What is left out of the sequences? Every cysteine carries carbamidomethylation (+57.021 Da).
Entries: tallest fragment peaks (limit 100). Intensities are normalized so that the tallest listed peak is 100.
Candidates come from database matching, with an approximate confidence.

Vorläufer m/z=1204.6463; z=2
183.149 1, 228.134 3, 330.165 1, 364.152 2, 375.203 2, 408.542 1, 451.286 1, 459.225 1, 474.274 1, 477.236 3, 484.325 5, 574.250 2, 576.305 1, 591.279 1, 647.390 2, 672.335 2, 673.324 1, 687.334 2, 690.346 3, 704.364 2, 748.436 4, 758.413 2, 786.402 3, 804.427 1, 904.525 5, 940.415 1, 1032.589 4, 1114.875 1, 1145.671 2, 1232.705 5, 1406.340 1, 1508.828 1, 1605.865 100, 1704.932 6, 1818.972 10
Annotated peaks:
ion	m/z
y(14)	1605.865
y(16)	1818.972
y(15)	1704.932
y(8)	904.525
y(4)	484.325
y(11)	1232.705
y(6)	748.436
y(9)	1032.589
b(7)-NH3	786.402
int LN	228.134
b(4)	477.236
int SEF	364.152
b(6)	704.364
y(5)	647.390
b(6)-NH3	687.334
int FLN	375.203
y(10)	1145.671
y(13)	1508.828
b(3)	330.165
b(4)-H2O	459.225
int FLNV	474.274
Possible peptides: {"ISEFLNVPFESLQGVTYPVLR": "99%"}
Modifications: none | Elemental formula: C113H174N26O32 | Intensity explained: 89% | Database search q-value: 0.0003 | Organism: Saccharomyces cerevisiae

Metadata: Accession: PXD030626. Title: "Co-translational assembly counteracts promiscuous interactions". Source species: Saccharomyces cerevisiae. Enzymatic digestion was performed using trypsin. Instrument: Orbitrap Fusion Lumos. The peak lists were processed by MaxQuant, which moves fragments of known charge to their 1+ m/z.